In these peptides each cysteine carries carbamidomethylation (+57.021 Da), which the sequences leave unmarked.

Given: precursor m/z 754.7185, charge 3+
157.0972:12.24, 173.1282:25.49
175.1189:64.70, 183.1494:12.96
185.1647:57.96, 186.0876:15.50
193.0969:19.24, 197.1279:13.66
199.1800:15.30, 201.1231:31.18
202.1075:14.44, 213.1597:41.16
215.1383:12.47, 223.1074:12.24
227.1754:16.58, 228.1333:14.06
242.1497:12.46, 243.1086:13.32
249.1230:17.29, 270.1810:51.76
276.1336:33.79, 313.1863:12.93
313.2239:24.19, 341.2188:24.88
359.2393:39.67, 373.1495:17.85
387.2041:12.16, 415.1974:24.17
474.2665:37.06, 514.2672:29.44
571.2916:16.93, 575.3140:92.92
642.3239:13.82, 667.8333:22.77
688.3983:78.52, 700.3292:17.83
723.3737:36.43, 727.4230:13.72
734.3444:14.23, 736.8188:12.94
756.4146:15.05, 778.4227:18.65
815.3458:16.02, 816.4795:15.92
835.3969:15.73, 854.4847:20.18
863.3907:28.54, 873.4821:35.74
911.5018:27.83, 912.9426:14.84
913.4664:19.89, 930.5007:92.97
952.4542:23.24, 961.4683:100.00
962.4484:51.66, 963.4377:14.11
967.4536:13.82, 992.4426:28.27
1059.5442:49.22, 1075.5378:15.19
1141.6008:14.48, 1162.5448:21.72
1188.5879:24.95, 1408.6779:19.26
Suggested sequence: LVGAPPGYVGYEEGGQLTDAIR - 99%
Mods: none
Calculated monoisotopic mass: 2261.1328 Da
Explained intensity: 63%
Bond coverage: 15 of 21
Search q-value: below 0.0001
Organism: Ectocarpus siliculosus
Precursor neutral mass: 2261.134 Da
Order not shown by the fragments: L1-V2, P6-V9, G15-Q16, A20-I21
Ion assignments: {"VG internal": 157.10, "y1": 175.12, "a2": 185.16, "GQ internal": 186.09, "LT-H2O internal": 197.13, "b2": 213.16, "LT internal": 215.14, "VGA internal": 228.13, "QL internal": 242.15, "GGQ internal": 243.11, "b3": 270.18, "a4": 313.22, "b4": 341.22, "y3": 359.24, "PPGY internal": 415.20, "y4": 474.27, "PPGYV internal": 514.27, "PPGYVG internal": 571.29, "y5": 575.31, "y6": 688.40, "b9": 854.48, "y8": 873.48, "b10": 911.50, "y17^2": 912.94, "y9-NH3": 913.47, "y9": 930.50, "y18-H2O^2": 952.45, "y18^2": 961.47, "y10": 1059.54, "y11": 1188.59, "y13": 1408.68}

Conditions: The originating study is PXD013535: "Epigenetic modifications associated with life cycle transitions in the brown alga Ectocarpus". Taxon: Ectocarpus siliculosus. Conditions of this sample: strain: Ec32; material: histones from isolated nuclei; extract: acid-extracted histones, SDS-PAGE gel band, protease digest. Protease used: trypsin. MS2 spectra: HCD, acquired on Q Exactive HF-X.